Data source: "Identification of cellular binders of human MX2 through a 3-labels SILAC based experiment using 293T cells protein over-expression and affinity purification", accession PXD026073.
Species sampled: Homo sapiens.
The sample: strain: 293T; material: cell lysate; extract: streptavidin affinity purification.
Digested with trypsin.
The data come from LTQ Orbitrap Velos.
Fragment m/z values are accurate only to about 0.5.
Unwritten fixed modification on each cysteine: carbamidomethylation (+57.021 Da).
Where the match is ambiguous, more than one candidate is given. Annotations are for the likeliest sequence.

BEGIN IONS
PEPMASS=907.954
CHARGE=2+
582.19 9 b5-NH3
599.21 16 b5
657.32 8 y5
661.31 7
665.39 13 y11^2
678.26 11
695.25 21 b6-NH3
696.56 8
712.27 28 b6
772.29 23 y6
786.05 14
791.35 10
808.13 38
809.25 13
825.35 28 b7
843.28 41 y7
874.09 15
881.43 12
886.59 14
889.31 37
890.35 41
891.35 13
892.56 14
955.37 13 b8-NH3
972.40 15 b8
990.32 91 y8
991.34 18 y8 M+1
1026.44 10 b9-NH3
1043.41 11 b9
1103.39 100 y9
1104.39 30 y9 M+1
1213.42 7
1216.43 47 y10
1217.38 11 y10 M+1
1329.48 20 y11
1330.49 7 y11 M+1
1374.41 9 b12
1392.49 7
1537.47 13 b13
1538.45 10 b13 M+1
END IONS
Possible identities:
1. NENQLIIFADDTYPR[Label:13C(6)]	0.99
Matched intensity: 69% | Backbone bonds with an ion: 9 of 14 | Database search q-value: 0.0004 | Source protein: Splicing factor 3B subunit 3 (SF3B3, Q15393) | Residues: 1017-1031 | Protein's organism: Homo sapiens | Stretches of unproven order: N1-Q4, D11-T12, P14-R15